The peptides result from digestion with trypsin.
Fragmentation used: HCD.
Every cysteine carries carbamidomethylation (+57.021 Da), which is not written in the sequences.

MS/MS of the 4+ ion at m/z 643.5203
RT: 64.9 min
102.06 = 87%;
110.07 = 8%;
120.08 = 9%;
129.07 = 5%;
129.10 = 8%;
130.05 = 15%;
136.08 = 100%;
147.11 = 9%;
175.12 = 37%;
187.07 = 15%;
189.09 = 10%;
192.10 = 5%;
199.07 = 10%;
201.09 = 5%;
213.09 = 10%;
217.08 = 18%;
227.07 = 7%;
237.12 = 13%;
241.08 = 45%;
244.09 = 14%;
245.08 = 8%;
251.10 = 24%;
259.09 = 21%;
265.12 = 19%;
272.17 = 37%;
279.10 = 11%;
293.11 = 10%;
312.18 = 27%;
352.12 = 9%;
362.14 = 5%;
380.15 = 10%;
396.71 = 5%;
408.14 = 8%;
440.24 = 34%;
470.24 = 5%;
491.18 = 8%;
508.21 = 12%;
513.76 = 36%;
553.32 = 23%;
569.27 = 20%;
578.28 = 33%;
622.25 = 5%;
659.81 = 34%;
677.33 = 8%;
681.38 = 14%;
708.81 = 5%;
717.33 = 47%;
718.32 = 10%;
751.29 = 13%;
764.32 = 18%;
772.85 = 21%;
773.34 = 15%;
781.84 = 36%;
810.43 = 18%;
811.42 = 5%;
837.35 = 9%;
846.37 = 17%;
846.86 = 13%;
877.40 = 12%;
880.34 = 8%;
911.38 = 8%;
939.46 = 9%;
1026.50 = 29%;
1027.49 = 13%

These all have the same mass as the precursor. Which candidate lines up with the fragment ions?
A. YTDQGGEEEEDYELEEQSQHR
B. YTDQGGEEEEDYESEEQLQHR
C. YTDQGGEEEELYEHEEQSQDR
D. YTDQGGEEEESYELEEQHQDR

Answer: B
Matched b and y ion counts: 16 for A, 21 for B, 10 for C and 10 for D.

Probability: 0.99
Annotation: 102.06 (imm(E)) | 110.07 (imm(H)) | 136.08 (imm(Y)) | 175.12 (y1) | 187.07 (internal GE) | 189.09 (internal TD-CO) | 199.07 (internal TD-H2O) | 217.08 (internal TD) | 227.07 (internal ED-H2O) | 237.12 (a2) | 241.08 (internal EE-H2O) | 244.09 (internal DQ) | 245.08 (internal ED) | 251.10 (internal DY-CO) | 259.09 (internal EE) | 265.12 (b2) | 279.10 (internal DY) | 293.11 (internal YE) | 312.18 (y2) | 362.14 (b3-H2O) | 380.15 (b3) | 396.71 (y6-H2O++) | 408.14 (internal EDY) | 440.24 (y3) | 470.24 (y7++) | 491.18 (b4-NH3) | 508.21 (b4) | 513.76 (y8++) | 553.32 (y4) | 569.27 (y9-H2O++) | 578.28 (y9++) | 622.25 (b6) | 659.81 (y10++) | 681.38 (y5) | 708.81 (y11-NH3++) | 717.33 (y11++) | 751.29 (b7) | 772.85 (y12-H2O++) | 773.34 (y12-NH3++) | 781.84 (y12++) | 810.43 (y6) | 837.35 (y13-H2O++) | 846.37 (y13++) | 880.34 (b8) | 939.46 (y7) | 1026.50 (y8)